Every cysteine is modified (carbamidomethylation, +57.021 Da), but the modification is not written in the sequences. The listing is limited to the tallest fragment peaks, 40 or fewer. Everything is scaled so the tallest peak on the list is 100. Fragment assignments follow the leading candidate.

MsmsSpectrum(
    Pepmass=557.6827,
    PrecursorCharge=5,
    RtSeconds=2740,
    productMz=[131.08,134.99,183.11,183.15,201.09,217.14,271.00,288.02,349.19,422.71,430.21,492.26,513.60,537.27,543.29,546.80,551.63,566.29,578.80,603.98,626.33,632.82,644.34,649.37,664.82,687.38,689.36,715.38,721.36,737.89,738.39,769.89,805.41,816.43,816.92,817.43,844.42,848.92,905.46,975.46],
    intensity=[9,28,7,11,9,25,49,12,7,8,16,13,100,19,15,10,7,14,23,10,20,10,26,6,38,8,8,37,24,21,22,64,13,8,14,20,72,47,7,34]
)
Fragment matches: 201.09: AE internal | 349.19: b7-18(2+) | 422.71: b8(2+) | 430.21: b4 | 513.60: y13(3+) | 537.27: y14(3+) | 543.29: b5 | 546.80: y9-64(2+) | 566.29: y15(3+) | 578.80: y9(2+) | 603.98: y16(3+) | 626.33: b6-18 | 632.82: y11-64(2+) | 644.34: b6 | 664.82: y11(2+) | 687.38: a7 | 689.36: y12-64(2+) | 715.38: b7 | 721.36: y12(2+) | 737.89: y13-64(2+) | 738.39: y13-64(2+) iso1 | 769.89: y13(2+) | 805.41: y14(2+) | 816.43: a8 | 816.92: y15-64(2+) | 817.43: y15-64(2+) iso1 | 844.42: b8 | 848.92: y15(2+) | 905.46: y16(2+) | 975.46: b9
Likeliest peptide: SRADLTAEMISAPLGDFRHTM(ox)HVGR
Match confidence: 99%
Mods: oxidation on M21
Calculated mass: 2783.3596 Da
Share of listed intensity explained: 81%
Precursor neutral mass: 2783.377 Da
Order not shown by the fragments: S1-D4, G15-D16, F17-R25

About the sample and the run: The sample under study is from Homo sapiens. Protein cleavage by trypsin. Fragmented using HCD.